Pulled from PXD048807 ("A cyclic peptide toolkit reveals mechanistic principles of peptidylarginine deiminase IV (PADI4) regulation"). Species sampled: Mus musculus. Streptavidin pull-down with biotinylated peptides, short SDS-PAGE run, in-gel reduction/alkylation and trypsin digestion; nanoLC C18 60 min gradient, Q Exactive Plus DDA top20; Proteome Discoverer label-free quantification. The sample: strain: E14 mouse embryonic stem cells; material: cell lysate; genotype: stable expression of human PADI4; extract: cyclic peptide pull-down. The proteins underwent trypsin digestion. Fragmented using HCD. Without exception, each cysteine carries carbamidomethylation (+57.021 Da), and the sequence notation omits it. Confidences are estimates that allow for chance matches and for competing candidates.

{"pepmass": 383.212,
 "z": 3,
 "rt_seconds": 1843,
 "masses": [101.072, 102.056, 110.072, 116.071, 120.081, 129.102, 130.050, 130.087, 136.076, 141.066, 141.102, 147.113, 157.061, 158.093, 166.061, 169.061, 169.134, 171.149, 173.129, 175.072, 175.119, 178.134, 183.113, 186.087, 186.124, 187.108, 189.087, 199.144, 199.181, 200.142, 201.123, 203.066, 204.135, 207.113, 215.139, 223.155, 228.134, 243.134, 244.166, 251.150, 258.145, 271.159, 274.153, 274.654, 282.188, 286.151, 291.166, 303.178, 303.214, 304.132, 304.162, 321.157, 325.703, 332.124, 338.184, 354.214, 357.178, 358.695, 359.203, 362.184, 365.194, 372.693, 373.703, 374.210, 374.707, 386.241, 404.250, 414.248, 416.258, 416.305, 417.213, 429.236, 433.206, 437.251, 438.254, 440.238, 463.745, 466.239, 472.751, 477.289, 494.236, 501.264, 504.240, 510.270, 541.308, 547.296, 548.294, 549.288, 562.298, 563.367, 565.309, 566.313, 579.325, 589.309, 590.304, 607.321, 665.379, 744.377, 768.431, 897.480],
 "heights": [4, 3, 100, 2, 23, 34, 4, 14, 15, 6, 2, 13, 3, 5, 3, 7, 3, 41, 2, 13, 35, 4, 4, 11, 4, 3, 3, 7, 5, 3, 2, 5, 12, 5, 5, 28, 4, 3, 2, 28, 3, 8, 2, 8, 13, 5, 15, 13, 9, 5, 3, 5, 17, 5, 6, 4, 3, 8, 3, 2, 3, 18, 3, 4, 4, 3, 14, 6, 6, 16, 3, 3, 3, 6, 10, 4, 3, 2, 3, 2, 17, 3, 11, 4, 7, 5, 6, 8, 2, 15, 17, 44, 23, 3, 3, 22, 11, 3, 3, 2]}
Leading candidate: HIENIHLSGK
Confidence: very strong, 99%
Chemical formula: C50H82N16O15; Share of listed intensity explained: 45%; Bond coverage: 8 of 9; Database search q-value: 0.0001; Protein match: Zinc finger protein 462 (Znf462, B1AWL2); Position in protein: 458-467; Neutral mass: 1146.614 Da
Ion assignments: 147.113 (y1+), 204.135 (y2+), 291.166 (y3+), 404.250 (y4+), 541.308 (y5+), 271.159 (y5++), 768.431 (y7+), 897.480 (y8+), 251.150 (b2+), 494.236 (b4+), 607.321 (b5+), 304.162 (b5++), 744.377 (b6+), 372.693 (b6++), 429.236 (b7++), 472.751 (b8++), 501.264 (b9++), 129.102 (y1-H2O+), 130.087 (y1-NH3+), 186.124 (y2-H2O+), 187.108 (y2-NH3+), 386.241 (y4-H2O+), 440.238 (y8-H2O++), 362.184 (b3-H2O+), 589.309 (b5-H2O+), 463.745 (b8-H2O++), 223.155 (a2+), 466.239 (a4+), 579.325 (a5+), 258.145 (int. LSG), 338.184 (int. HLS), 357.178 (int. IEN), 365.194 (int. NIH), 102.056 (immonium E), 110.072 (immonium H)